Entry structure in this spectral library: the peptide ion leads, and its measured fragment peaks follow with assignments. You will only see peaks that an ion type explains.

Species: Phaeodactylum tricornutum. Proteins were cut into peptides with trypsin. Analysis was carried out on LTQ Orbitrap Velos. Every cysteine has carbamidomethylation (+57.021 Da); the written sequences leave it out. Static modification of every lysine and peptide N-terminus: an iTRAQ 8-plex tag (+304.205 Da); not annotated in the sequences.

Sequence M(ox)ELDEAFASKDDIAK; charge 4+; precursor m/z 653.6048
102.055(15) [E immonium]
219.113(8) [int. AF]
245.076(19) [int. DE]
305.210(19) [intact tag]
316.114(8) [int. DEA]
451.315(54) [y1]
452.245(25) [b1]
522.352(89) [y2]
581.286(48) [b2]
635.436(15) [y3]
649.397(18) [y6^2]
692.913(82) [y7^2]
694.370(28) [b3]
728.432(100) [y8^2]
750.387(18) [int. SKDD]
801.966(86) [y9^2]
809.398(36) [b4]
837.485(34) [y10^2]
865.490(24) [y5]
902.001(9) [y11^2]
902.507(11) [y11^2 isotope]
938.441(59) [b5]
959.519(24) [y12^2]
988.986(29) [b12^2]
991.468(8) [b6-18]
1009.477(100) [b6]
1156.547(15) [b7]
Estimated confidence: 0.99

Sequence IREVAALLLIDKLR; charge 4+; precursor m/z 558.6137
175.119(20) [y1]
287.700(19) [b2^2]
360.753(85) [y3^2]
401.756(14) [b4^2]
472.792(23) [b6^2]
529.334(66) [b7^2]
531.350(24) [y6^2]
585.879(57) [b8^2]
587.892(39) [y7^2]
642.419(48) [b9^2]
661.420(23) [int. IDK]
715.472(18) [y10^2]
715.968(22) [y10^2 isotope]
756.482(40) [b11^2]
774.499(100) [int. LIDK]
Estimated confidence: 0.99

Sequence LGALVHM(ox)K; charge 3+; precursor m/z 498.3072
110.071(100) [H immonium]
237.135(5) [int. VH]
305.208(10) [intact tag]
336.209(67) [y3-64^2]
368.208(39) [y3^2]
385.741(5) [y4-64^2]
417.742(5) [y4^2]
418.292(20) [b1]
434.288(7) [y1-17]
448.286(24) [b6^2]
451.316(35) [y1]
475.315(17) [b2]
476.975(84) [parent-64^3]
518.358(8) [a3]
534.352(66) [y2-64]
546.351(76) [b3]
598.348(23) [y2]
631.441(12) [a4]
659.435(95) [b4]
671.410(32) [y3-64]
730.510(9) [a5]
735.408(13) [y3]
758.503(72) [b5]
770.480(4) [y4-64]
Estimated confidence: 0.99

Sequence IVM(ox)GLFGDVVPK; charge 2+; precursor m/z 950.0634
305.210(30) [intact tag]
320.123(10) [int. FGD]
390.299(16) [a1]
418.294(81) [b1]
451.316(18) [y1]
489.367(13) [a2]
517.362(32) [b2]
548.368(100) [y2]
600.400(11) [b3-64]
647.439(7) [y3]
657.420(12) [b4-64]
664.397(5) [b3]
721.423(9) [b4]
770.507(13) [b5-64]
834.507(8) [b5]
917.574(6) [b6-64]
1089.621(24) [b8-64]
1153.618(15) [b8]
1188.693(8) [b9-64]
Estimated confidence: 0.99